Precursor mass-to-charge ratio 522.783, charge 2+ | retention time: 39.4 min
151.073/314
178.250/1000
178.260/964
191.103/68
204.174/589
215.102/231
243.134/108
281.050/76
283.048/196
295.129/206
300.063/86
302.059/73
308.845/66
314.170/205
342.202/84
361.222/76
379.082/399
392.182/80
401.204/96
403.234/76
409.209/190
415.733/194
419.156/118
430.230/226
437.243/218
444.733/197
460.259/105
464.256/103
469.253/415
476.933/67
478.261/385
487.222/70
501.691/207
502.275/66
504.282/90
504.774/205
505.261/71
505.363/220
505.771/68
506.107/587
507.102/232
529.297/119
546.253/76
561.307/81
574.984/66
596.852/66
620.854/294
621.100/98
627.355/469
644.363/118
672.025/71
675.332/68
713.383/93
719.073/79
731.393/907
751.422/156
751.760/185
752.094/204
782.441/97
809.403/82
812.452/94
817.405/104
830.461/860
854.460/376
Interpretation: VDVSKPDLTA
Chance of being right: 0.99
Mods: none
Calculated mass: 1043.5499 Da
Intensity explained: 32%
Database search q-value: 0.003
Protein match: Vimentin (VIM, P08670)
Location: 258-267
Assigned peaks: 191.103: y2 +TA; 644.363: y6; 731.393: y7 +S; 830.461: y8 +V; 415.733: y8^2+; 215.102: b2 +VD; 314.170: b3 +V; 401.204: b4 +S; 529.297: b5 +K; 854.460: b8 +PDL; 478.261: b9^2+ +T; 713.383: y7-18; 812.452: y8-18; 469.253: b9-18^2+; 430.230: DVSK internal

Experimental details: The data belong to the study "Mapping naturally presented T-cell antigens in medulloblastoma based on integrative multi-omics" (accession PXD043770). Biological source: Homo sapiens. The sample: material: brain tumor tissue; clinical group: medulloblastoma; extract: HLA class I immunoprecipitation (W6/32). Take into account that no protease digestion was applied to these peptides. Fragmentation was carried out by CID, with Orbitrap Fusion Lumos as the instrument.